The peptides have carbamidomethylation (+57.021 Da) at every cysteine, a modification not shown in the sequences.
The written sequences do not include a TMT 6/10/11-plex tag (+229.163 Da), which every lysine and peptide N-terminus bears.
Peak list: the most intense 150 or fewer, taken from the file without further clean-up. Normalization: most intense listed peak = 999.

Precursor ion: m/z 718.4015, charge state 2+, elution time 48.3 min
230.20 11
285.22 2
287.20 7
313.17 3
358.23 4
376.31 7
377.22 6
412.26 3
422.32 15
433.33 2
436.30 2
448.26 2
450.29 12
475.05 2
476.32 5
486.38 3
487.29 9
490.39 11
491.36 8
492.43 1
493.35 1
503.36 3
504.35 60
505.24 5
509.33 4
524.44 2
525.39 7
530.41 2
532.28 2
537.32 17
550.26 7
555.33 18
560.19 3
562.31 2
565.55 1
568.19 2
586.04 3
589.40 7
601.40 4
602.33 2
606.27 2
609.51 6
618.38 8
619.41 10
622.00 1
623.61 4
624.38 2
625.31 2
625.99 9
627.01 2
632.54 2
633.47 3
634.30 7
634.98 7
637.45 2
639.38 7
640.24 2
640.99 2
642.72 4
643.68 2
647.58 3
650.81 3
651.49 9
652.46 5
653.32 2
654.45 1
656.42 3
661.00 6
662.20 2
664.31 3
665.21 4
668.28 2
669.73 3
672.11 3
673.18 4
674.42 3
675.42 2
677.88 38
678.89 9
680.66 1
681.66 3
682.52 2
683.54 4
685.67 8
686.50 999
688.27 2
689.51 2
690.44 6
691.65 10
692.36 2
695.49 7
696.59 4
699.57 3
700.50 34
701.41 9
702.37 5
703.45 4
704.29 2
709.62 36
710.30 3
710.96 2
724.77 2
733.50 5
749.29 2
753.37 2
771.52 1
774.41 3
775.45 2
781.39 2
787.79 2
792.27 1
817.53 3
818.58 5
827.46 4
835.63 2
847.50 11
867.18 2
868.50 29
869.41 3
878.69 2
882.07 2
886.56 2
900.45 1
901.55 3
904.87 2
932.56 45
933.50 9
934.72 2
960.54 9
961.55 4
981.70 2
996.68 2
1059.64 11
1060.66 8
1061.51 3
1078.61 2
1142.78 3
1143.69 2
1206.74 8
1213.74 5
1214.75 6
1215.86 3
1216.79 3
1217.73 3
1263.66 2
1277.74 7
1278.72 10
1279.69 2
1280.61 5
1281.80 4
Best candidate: M[+15.9949]VLNNDQK
Confidence: 0.90
Modifications: oxidation on M1
Precursor mass error: -1.5 ppm
Explained intensity: 62%
Backbone bonds with an ion: 1 of 7
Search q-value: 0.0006
Protein match: Thrombospondin-4 (Thbs4, Q9Z1T2)
Residues: 550-557
Taxon: Mus musculus
Observed mass: 1434.788 Da
Order not shown by the fragments: M1-D6, Q7-K8
Peaks accounted for: 686.50 b4-NH3 | 504.35 y2 | 932.56 b6 | 709.62 parent-H2O++ | 933.50 b6 isotope | 505.24 y2 isotope

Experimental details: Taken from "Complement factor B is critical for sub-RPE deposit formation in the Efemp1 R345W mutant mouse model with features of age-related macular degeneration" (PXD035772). Species sampled: Mus musculus. Proteins were proteolysed with trypsin. Fragmentation: CID; instrument: Orbitrap Fusion Lumos. MS2 resolution: low (0.5 m/z tolerance).